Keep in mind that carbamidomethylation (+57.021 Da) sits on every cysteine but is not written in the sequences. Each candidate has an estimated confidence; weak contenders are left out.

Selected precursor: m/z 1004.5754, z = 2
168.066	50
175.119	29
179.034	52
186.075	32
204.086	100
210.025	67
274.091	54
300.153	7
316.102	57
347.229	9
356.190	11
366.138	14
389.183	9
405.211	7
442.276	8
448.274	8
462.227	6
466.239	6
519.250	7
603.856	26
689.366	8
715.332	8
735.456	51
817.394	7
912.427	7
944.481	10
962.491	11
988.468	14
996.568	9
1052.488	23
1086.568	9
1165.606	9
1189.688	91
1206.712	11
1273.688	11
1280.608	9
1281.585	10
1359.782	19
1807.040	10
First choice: VQQYLGIPFARPPVGPLR, 0.90
Formula: C95H150N26O22; Calculated mass: 2007.1418 Da; Intensity explained: 31%; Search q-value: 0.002; Observed mass: 2007.136 Da
What each peak is:
168.066	50 = unassigned
175.119	29 = y1
179.034	52 = unassigned
186.075	32 = unassigned
204.086	100 = unassigned
210.025	67 = unassigned
274.091	54 = unassigned
300.153	7 = unassigned
316.102	57 = unassigned
347.229	9 = unassigned
356.190	11 = b3
366.138	14 = unassigned
389.183	9 = unassigned
405.211	7 = QYL internal
442.276	8 = y4
448.274	8 = unassigned
462.227	6 = unassigned
466.239	6 = unassigned
519.250	7 = b4
603.856	26 = y11++
689.366	8 = b6
715.332	8 = unassigned
735.456	51 = y7
817.394	7 = unassigned
912.427	7 = unassigned
944.481	10 = unassigned
962.491	11 = unassigned
988.468	14 = unassigned
996.568	9 = unassigned
1052.488	23 = unassigned
1086.568	9 = unassigned
1165.606	9 = unassigned
1189.688	91 = y11-NH3
1206.712	11 = y11
1273.688	11 = b11
1280.608	9 = unassigned
1281.585	10 = unassigned
1359.782	19 = y13-NH3
1807.040	10 = unassigned

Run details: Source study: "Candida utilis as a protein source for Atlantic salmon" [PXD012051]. The biological material was derived from Salmo salar. Experimental condition: material: blood plasma. Enzyme: trypsin. Mass spectrometer used: Q Exactive.